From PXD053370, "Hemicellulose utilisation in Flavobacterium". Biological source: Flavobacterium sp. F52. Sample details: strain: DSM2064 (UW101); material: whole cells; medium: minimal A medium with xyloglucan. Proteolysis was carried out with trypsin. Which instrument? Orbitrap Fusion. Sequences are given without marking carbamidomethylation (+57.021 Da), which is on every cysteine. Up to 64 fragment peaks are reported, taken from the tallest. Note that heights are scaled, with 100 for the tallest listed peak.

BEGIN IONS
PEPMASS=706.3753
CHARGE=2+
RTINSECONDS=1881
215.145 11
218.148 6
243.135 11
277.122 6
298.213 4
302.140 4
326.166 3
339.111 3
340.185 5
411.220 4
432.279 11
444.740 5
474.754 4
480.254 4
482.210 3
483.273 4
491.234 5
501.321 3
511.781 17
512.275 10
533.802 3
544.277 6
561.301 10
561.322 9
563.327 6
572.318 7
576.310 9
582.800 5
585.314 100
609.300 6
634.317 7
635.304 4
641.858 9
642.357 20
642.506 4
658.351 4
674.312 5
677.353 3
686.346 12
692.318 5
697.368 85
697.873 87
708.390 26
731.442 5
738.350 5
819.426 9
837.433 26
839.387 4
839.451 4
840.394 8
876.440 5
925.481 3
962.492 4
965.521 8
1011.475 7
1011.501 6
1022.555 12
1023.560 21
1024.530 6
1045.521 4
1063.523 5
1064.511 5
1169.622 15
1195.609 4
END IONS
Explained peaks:
218.148: y2 +AK
432.279: y4 +TI
561.322: y5 +E
708.390: y6 +F
837.433: y7 +E
965.521: y8 +K
483.273: y8^2
1022.555: y9 +G
511.781: y9^2
1169.622: y10 +F
585.314: y10^2
641.858: y11^2 +I
243.135: b2 +EI
819.426: y7-H2O
474.754: y8-NH3^2
576.310: y10-H2O^2
686.346: b6-H2O
1063.523: b9-H2O
1064.511: b9-NH3
697.368: prec-H2O^2
697.873: prec-NH3^2
Assignment: EIFGKEFETIAK 99%
Elemental formula: C66H102N14O20
Calculated monoisotopic mass: 1410.7395 Da
Share of listed intensity explained: 65%
Cleavages seen: 9 of 11
Measured neutral mass: 1410.736 Da